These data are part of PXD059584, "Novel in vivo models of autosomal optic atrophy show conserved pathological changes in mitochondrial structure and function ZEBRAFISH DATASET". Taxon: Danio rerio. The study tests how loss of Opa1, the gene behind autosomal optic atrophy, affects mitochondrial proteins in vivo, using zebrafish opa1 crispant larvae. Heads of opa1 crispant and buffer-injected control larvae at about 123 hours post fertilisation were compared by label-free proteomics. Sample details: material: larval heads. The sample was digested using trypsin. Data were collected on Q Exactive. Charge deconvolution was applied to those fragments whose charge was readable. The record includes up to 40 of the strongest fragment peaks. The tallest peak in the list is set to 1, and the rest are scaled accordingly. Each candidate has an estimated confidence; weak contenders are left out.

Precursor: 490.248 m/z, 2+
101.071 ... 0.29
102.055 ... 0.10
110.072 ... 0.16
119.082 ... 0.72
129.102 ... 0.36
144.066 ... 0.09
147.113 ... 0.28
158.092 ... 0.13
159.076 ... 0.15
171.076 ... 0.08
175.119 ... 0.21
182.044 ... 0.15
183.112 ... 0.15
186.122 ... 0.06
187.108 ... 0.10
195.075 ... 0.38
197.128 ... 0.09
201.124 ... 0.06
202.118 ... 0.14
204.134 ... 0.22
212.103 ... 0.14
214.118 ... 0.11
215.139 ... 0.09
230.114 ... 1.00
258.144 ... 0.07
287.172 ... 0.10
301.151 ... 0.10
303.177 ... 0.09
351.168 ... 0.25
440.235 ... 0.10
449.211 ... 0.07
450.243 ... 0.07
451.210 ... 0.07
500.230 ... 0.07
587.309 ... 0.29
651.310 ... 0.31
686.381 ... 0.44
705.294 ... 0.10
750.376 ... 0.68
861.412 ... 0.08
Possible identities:
1) TQVNSVM(+15.99)GK [0.99]
Explained intensity: 58% | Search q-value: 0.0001 | Protein match: Reticulon (rtn1a, Q4G5V7) | Taxon: Danio rerio
Annotation: 101.071: immonium Q | 129.102: y1-H2O | 147.113: y1 | 186.122: y2-H2O | 187.108: y2-NH3 | 202.118: a2 | 204.134: y2 | 212.103: b2-H2O | 214.118: internal VN | 230.114: b2 | 287.172: y3-CH4SO | 301.151: internal VNS | 351.168: y3 | 450.243: y4 | 651.310: y6 | 686.381: y7-CH4SO | 750.376: y7 | 861.412: y8-NH3